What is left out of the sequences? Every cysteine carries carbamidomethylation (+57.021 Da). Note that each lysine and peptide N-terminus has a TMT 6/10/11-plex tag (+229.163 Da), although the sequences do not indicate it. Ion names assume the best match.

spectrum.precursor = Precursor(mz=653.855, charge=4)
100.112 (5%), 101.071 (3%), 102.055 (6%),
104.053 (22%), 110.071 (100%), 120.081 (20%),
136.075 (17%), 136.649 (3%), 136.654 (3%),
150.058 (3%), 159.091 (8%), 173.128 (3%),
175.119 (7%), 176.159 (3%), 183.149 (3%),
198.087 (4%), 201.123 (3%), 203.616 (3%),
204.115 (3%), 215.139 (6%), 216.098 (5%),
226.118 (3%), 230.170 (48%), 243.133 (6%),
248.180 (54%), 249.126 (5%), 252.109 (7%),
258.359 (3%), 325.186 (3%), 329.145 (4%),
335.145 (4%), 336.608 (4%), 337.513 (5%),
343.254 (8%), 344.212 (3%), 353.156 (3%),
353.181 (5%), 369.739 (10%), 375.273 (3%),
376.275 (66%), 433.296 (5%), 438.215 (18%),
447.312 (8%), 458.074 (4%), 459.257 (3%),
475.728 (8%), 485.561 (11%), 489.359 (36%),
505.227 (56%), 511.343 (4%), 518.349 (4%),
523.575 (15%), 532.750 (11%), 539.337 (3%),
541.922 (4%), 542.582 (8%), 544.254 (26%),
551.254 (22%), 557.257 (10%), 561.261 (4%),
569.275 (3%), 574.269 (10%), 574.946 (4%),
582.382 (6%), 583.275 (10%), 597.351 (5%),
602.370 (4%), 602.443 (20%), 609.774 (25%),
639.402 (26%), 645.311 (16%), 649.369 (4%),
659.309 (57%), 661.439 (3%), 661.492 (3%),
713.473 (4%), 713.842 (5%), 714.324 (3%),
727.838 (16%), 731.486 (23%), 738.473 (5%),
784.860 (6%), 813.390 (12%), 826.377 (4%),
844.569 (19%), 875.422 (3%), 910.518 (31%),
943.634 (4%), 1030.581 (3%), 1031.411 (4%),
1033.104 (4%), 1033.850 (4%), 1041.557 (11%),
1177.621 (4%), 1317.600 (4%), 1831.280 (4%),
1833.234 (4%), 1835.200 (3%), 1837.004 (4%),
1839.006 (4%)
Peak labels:
376.275 → y1+ +K
489.359 → y2+ +I
602.443 → y3+ +L
731.486 → y4+ +E
844.569 → y5+ +L
943.634 → y6+ +V
505.227 → b2+ +CD
875.422 → b5+ +VRD
438.215 → b5++
544.254 → b7++ +PD
609.774 → b8++ +M
1317.600 → b9+ +V
659.309 → b9++
727.838 → b10++ +H
485.561 → b10+++
784.860 → b11++ +N
523.575 → b11+++
557.257 → b12+++ +T
713.473 → y4-H2O+
826.377 → b12-H2O++
173.128 → int TV-CO
198.087 → int NT-H2O
201.123 → int TV
215.139 → int LE-CO
216.098 → int NT
243.133 → int LE
252.109 → int HN
335.145 → int HNT-H2O
353.156 → int HNT
102.055 → imm E
104.053 → imm M
110.071 → imm H
230.170 → cleaved tag
Top candidate: CDVRDPDMVHNTVLELIK
Probability correct: 99%
Close rivals: n/a
Modified residues: only the fixed ones; Elemental formula: C107[13C]8H192N28[15N]2O34S2; Matched intensity: 57%; Backbone bonds with an ion: 13 of 17; Protein match: 2,4-dienoyl-CoA reductase [(3E)-enoyl-CoA-producing], mitochondrial (Decr1, Q9CQ62); Protein's organism: Mus musculus; Precursor neutral mass: 2611.391 Da; Order not fixed by the main ion series: C1-D2, V3-D5, P6-D7

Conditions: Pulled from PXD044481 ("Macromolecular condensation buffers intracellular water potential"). The sample was obtained from Mus musculus. Recorded for this sample: material: primary lung fibroblasts; tmt channels: control, hypoosmotic, hyperosmotic, low temperature, high temperature (duplicates) mixed in one run. Digestion protease: trypsin. Mass spectrometer: Q Exactive. Fragmentation method: HCD.